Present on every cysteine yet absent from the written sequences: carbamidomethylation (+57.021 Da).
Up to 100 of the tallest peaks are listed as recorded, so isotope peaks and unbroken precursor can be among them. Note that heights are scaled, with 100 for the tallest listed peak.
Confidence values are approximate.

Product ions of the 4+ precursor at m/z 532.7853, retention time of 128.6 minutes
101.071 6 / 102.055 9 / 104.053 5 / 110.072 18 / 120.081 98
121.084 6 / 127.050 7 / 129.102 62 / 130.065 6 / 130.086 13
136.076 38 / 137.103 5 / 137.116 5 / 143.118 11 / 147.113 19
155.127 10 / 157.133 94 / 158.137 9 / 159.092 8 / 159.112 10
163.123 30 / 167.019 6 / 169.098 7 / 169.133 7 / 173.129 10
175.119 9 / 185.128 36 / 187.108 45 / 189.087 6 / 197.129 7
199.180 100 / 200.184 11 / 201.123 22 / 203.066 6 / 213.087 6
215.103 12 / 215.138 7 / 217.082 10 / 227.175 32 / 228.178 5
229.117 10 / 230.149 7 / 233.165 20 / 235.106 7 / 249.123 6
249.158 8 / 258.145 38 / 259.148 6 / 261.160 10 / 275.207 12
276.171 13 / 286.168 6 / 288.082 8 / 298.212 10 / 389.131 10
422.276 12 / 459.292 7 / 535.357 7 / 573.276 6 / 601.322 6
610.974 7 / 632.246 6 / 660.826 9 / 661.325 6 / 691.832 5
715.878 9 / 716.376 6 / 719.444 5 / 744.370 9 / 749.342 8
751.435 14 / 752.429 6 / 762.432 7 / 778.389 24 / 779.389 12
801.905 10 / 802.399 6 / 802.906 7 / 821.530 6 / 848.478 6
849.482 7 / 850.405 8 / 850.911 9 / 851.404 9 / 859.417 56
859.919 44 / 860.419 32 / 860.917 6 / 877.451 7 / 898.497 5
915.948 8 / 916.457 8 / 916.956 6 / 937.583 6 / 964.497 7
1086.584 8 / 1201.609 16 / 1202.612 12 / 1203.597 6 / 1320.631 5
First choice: IIALDGDTKN[Deamidated]STFSEIFKK
Confidence in the match: near certain, 99%
Mods: deamidation on N10; Formula: C96H154N22O32; Calculated monoisotopic mass: 2127.1100 Da; Precursor neutral mass: 2127.112 Da
Fragment assignments: Imm-E (102.055), Imm-F (120.081), Imm-F iso1 (121.084), y1-H2O (129.102), y1-NH3 (130.086), y1 (147.113), a2 (199.180), a2 iso1 (200.184), b2 (227.175), b2 iso1 (228.178), y2 (275.207), internal DGD (288.082), b3 (298.212), internal DGDT (389.131), y3 (422.276), y4 (535.357), y15 3+ (573.276), y16 3+ (610.974), y12 2+ (715.878), y12 2+ iso1 (716.376), y6 (751.435), y14 2+ (801.905), y15-H2O 2+ (850.405), y15-H2O 2+ iso1 (850.911), y15 2+ (859.417), y15 2+ iso1 (859.919), y15 2+ iso2 (860.419), y15 2+ iso3 (860.917), y7 (898.497), y9 (1086.584), y10 (1201.609), y10 iso1 (1202.612)

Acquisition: Sample from Homo sapiens. Experimental condition: material: prostate tissue, formalin-fixed paraffin-embedded; method: Super-SILAC spike-in standard, SAX fractionation, Q Exactive; extract: whole cell protein extract, FASP digest. Digestion: trypsin. Fragmentation was carried out by HCD.